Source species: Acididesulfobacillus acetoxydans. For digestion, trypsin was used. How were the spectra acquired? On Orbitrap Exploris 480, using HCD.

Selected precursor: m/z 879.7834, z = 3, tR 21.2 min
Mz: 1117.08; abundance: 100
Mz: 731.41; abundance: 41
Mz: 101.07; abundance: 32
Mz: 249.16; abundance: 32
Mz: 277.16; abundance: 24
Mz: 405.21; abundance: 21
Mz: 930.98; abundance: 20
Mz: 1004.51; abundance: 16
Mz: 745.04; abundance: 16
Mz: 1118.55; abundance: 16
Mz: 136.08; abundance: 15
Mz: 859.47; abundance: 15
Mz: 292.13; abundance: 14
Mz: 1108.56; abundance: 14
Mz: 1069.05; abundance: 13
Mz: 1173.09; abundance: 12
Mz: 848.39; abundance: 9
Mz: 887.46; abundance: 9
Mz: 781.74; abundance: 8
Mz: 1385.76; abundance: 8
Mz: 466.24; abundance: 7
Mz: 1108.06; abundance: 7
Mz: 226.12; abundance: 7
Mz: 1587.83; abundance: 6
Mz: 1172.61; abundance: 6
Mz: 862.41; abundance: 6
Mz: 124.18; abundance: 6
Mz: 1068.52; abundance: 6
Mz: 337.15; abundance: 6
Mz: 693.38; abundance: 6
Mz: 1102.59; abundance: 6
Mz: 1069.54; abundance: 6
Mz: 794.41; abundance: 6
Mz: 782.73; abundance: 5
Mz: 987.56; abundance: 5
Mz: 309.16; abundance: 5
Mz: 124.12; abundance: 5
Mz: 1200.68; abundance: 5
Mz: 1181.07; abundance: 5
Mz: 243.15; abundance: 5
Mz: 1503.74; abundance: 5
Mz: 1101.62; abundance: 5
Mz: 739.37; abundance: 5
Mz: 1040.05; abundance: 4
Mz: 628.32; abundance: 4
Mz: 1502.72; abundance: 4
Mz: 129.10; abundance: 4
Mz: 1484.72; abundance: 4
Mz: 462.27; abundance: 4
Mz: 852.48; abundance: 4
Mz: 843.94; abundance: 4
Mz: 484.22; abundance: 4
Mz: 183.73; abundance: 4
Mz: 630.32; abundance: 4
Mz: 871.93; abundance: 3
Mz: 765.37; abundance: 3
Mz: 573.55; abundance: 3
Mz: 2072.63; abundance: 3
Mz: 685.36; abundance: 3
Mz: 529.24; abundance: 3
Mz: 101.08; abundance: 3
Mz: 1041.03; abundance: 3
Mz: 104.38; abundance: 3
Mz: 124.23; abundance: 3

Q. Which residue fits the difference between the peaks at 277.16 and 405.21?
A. Difference 128.05, in line with glutamine (Q) (residue mass 128.06).

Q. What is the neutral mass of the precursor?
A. 2636.328 Da, the result of (m/z minus 1.00728) times 3.

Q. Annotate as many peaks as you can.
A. 462.27 [y4], 731.41 [y7 +PTA], 859.47 [y8 +Q], 987.56 [y9 +K], 1101.62 [y10 +N], 1200.68 [y11 +V], 1385.76 [y13 +GQ], 693.38 [y13²⁺], 1587.83 [y15 +SD], 794.41 [y15²⁺], 843.94 [y16²⁺ +V], 887.46 [y17²⁺ +S], 930.98 [y18²⁺ +S], 1004.51 [y19²⁺ +F], 1117.08 [y22²⁺ +PGA], 745.04 [y22³⁺], 277.16 [b2 +IY], 405.21 [b3 +Q], 630.32 [b6 +PGA], 1108.06 [y22-H2O²⁺], 1108.56 [y22-NH3²⁺], 1172.61 [y23-NH3²⁺], 249.16 [a2], 226.12 [internal-QP], 243.15 [internal-NK], 292.13 [internal-YQ], 101.07 [imm. Q], 136.08 [imm. Y]

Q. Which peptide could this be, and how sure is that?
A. IYQPGAFSSVSDGQVNKQPTASSIR
Reliability: high, 99%